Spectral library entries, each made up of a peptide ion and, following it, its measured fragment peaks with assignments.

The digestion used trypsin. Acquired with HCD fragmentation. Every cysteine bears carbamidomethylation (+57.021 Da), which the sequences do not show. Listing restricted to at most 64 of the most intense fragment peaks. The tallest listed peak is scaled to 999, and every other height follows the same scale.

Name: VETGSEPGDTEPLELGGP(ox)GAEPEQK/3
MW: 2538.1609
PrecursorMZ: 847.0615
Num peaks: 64
155.081 127 internal PG
163.060 129
168.065 173
171.076 174 internal GP(ox)
183.149 252 internal PL-CO
186.076 180
201.123 143 a2
204.086 545
211.143 132 internal PL
227.102 184 internal EP
228.098 82 internal GGP(ox)
229.117 162 b2
235.119 139
242.113 94 internal P(ox)GA
257.160 87 y2-H2O
258.144 155 y2-NH3
270.108 185 internal PGD
274.091 86
275.171 170 y2
340.186 296 internal EPL
353.144 114
355.160 167 internal PEQ
366.138 169
371.155 163 internal GSEP
436.210 763 y8++
464.721 257 y9++
482.188 114
493.234 102 y10++
500.197 319 internal PGDTE
501.265 999 y4
549.774 100 y11++
585.249 206 b6-H2O
597.249 94 internal PGDTEP
603.260 467 b6
612.300 105 y5-H2O
630.307 201 y5
701.348 105 y6
719.360 229 y14++
721.315 141
758.367 108 y7
799.883 95
800.124 219
800.380 133
804.405 294
804.654 432
804.903 323
835.382 94
839.376 258
871.413 726 y8
928.435 377 y9
936.450 86
936.698 114
968.957 282 y19++
973.407 110 b10
985.456 870 y10
1066.493 124
1084.437 126 b11-H2O
1098.537 206 y11
1102.450 445 b11
1131.598 103
1227.572 96 y12
1312.589 89 b13
1441.632 203 b14
1668.765 122 b17
Assignment confidence: fairly high